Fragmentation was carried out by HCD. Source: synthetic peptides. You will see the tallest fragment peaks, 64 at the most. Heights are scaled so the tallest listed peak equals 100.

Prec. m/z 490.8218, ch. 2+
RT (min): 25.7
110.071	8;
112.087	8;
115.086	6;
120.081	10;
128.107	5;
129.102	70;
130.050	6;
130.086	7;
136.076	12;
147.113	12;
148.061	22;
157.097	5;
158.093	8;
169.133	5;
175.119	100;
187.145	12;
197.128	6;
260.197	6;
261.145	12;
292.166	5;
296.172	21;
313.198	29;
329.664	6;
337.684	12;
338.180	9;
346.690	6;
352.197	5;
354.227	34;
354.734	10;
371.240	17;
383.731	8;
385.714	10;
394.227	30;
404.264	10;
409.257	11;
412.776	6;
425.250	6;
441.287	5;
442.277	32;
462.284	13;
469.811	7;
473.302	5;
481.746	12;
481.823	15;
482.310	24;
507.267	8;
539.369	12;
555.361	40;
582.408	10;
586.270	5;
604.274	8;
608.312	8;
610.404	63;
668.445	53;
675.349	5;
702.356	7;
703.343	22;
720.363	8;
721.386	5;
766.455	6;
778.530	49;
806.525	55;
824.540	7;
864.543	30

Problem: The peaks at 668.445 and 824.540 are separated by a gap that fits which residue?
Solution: The residue matching the gap of 156.095 is arginine (R), residue mass 156.101.

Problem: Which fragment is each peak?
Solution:
175.119	y1
371.240	y3
442.277	y4
555.361	y5
668.445	y6
824.540	y7
412.776	y7^2+
441.287	y8^2+
157.097	b2
313.198	b3
539.369	b5
610.404	b6
806.525	b8
158.093	y1-NH3
425.250	y4-NH3
404.264	y7-NH3^2+
864.543	y8-NH3
296.172	b3-NH3
409.257	b4-NH3
129.102	a2
582.408	a6
778.530	a8
482.310	p-NH3^2+
169.133	int PV-CO
197.128	int PV
112.087	R-NH3 immonium

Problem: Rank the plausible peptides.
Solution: VGRLLAPVR
ID confidence: 0.99

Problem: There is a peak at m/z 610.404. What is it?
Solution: The signal at m/z 610.404 is annotated b6: the first 6 residues (VGRLLA), charge 1+.

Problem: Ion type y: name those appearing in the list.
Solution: y1, y3, y4, y5, y6, y7 and y8.

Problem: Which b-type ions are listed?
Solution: b2, b3, b5, b6 and b8.

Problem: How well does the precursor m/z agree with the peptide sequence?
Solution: Expected m/z 490.8218; deviation 0.0 ppm.